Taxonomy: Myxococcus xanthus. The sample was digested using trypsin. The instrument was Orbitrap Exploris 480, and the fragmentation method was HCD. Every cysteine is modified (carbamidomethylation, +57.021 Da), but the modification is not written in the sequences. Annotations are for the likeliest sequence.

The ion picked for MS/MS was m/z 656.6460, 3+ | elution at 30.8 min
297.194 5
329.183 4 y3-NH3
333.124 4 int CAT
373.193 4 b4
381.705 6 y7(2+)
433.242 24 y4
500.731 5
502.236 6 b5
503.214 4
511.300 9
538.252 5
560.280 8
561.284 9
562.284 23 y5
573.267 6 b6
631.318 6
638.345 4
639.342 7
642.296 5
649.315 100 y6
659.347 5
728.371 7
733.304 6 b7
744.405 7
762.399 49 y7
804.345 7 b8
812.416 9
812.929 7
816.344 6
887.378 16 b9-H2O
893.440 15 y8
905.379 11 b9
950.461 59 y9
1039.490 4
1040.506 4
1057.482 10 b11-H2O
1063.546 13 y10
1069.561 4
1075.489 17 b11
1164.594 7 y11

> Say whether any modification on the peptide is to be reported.
None.

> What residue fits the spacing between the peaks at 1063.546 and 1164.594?
The observed gap, 101.048, agrees with the residue mass of threonine (T), 101.048.

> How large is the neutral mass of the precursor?
Applying (m/z − 1.00728) × 3 yields 1966.916 Da.

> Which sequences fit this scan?
ALGMEACATLGMLSESQAK, very strong